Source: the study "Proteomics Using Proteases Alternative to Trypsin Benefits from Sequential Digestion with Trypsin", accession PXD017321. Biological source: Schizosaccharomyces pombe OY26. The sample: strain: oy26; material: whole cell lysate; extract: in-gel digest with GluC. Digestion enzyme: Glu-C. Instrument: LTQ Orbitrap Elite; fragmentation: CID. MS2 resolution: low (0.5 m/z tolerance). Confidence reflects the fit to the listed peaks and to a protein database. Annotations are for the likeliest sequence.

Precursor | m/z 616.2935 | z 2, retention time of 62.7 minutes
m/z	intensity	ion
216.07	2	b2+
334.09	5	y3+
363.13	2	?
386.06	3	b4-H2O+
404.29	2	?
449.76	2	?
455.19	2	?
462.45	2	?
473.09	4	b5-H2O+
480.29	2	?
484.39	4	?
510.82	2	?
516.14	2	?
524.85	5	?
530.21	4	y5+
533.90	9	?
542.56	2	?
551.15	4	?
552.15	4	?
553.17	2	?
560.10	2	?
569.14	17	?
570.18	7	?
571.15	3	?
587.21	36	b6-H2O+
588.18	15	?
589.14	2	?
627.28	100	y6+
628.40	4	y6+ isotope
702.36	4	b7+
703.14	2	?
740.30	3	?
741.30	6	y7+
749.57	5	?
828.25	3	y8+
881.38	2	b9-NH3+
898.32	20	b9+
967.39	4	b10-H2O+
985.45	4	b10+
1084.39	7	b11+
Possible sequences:
1) NTSTSNPPVSVE: 99%
Modifications: none
Formula: C50H82N14O22
Calculated monoisotopic mass: 1230.5728 Da
Intensity explained: 67%
Source protein: Vesicle-associated membrane protein-associated protein scs2 (scs2, O60119)
Residues: 139-150
Species: Schizosaccharomyces pombe
Order not shown by the fragments: N1-T2, S3-T4, P8-V9